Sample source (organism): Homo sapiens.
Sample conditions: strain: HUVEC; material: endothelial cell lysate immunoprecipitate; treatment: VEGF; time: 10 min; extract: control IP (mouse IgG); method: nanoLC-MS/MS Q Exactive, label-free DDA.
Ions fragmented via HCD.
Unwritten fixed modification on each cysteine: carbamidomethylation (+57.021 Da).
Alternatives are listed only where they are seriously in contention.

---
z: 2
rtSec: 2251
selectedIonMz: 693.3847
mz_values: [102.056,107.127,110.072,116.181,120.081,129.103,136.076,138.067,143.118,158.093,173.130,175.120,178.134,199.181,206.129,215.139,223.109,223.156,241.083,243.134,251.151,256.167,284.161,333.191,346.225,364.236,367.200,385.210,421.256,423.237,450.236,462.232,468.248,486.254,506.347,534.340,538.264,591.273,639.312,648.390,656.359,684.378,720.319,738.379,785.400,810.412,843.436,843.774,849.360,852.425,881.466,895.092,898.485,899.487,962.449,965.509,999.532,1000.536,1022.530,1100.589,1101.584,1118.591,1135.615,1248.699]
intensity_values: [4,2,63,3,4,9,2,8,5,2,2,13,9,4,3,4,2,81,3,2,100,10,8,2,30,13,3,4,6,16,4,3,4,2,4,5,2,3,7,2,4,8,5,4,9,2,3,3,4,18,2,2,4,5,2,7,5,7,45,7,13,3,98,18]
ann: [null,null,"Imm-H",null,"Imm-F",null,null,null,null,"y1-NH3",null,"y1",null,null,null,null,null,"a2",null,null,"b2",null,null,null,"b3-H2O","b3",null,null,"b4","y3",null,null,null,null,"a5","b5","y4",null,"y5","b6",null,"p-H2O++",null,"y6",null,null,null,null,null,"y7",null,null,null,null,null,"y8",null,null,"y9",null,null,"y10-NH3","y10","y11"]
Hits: {"HLLGINVTDFTR": 0.99}
Modifications: none | Chemical formula: C62H100N18O18 | Mass error: +6.2 ppm | Explained intensity: 75% | Organism: Homo sapiens | Observed mass: 1384.755 Da | Stretches of unproven order: F10-T11